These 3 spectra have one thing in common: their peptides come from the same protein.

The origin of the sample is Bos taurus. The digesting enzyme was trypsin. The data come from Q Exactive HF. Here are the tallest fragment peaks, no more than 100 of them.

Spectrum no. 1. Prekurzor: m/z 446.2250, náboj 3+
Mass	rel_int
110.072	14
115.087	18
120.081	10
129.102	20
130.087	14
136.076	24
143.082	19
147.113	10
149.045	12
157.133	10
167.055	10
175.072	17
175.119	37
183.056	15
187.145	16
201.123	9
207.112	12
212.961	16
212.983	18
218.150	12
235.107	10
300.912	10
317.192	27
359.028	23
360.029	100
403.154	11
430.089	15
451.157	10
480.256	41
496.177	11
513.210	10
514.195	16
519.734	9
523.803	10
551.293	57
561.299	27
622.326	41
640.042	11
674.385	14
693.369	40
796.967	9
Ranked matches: {"SSGGNAGIAAAYAAR": "firm, 99%"}
Marked peaks:
| m/z | ion |
|---|---|
| 175.119 | y1 |
| 317.192 | y3 |
| 480.256 | y4 |
| 551.293 | y5 |
| 622.326 | y6 |
| 693.369 | y7 |
| 175.072 | b2 |
| 403.154 | b5 |
| 513.210 | b7-H2O |
| 514.195 | b7-NH3 |
| 136.076 | imm Y |

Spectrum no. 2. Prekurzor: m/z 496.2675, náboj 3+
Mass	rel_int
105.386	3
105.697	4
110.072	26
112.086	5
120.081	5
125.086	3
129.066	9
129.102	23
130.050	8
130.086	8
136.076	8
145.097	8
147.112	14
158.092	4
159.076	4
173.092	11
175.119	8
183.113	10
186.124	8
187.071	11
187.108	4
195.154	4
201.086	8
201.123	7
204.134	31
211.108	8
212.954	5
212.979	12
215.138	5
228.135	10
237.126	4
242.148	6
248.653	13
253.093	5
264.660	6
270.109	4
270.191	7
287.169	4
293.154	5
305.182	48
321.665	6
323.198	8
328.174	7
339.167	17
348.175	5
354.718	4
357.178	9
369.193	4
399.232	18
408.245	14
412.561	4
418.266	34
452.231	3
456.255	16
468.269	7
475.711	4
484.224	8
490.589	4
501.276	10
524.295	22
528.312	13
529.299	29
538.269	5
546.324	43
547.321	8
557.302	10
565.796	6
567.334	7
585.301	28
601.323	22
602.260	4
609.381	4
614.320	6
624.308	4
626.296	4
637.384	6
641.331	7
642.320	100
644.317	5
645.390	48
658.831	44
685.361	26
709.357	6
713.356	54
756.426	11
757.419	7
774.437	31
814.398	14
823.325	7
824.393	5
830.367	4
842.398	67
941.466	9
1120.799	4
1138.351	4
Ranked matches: {"RLQ[+0.9840]GEGAEVQLTGK": "firm, 99%"}
Marked peaks:
| m/z | ion |
|---|---|
| 147.112 | y1 |
| 204.134 | y2 |
| 305.182 | y3 |
| 418.266 | y4 |
| 546.324 | y5 |
| 645.390 | y6 |
| 323.198 | y6^2 |
| 774.437 | y7 |
| 270.191 | b2 |
| 399.232 | b3 |
| 456.255 | b4 |
| 585.301 | b5 |
| 293.154 | b5^2 |
| 642.320 | b6 |
| 321.665 | b6^2 |
| 713.356 | b7 |
| 357.178 | b7^2 |
| 842.398 | b8 |
| 941.466 | b9 |
| 129.102 | y1-H2O |
| 130.086 | y1-NH3 |
| 186.124 | y2-H2O |
| 187.108 | y2-NH3 |
| 287.169 | y3-H2O |
| 201.123 | y4-NH3^2 |
| 528.312 | y5-H2O |
| 529.299 | y5-NH3 |
| 264.660 | y5-H2O^2 |
| 756.426 | y7-H2O |
| 624.308 | b6-H2O |
| 348.175 | b7-H2O^2 |
| 824.393 | b8-H2O |
| 557.302 | a5 |
| 685.361 | a7 |
| 814.398 | a8 |
| 490.589 | prec-NH3^3 |
| 129.066 | int GA |
| 159.076 | int TG |
| 173.092 | int AE-CO |
| 187.071 | int Q[+0.9840]G |
| 201.086 | int AE |
| 215.138 | int LT |
| 228.135 | int VQ |
| 242.148 | int QL |
| 112.086 | imm R-NH3 |

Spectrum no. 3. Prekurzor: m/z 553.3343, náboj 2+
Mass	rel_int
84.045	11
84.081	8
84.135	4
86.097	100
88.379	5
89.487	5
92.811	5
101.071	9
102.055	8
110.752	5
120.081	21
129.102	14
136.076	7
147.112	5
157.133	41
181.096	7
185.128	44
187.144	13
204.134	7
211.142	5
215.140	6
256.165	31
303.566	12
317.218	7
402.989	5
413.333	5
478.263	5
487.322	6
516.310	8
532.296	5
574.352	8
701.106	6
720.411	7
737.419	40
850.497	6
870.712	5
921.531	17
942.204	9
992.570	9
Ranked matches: {"LAAIYSGLLGK": "firm, 99%"}
Marked peaks:
| m/z | ion |
|---|---|
| 147.112 | y1 |
| 204.134 | y2 |
| 317.218 | y3 |
| 487.322 | y5 |
| 574.352 | y6 |
| 737.419 | y7 |
| 850.497 | y8 |
| 921.531 | y9 |
| 992.570 | y10 |
| 185.128 | b2 |
| 256.165 | b3 |
| 129.102 | y1-H2O |
| 157.133 | a2 |
| 84.081 | imm K-NH3 |
| 86.097 | imm L/I |
| 136.076 | imm Y |

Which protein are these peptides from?
L-serine deaminase (SDSL, A5PKH5).

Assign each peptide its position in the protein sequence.
SSGGNAGIAAAYAAR (70-84), RLQGEGAEVQLTGK (105-118), LAAIYSGLLGK (280-290).

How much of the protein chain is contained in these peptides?
40 of the 329 residues, or 12%.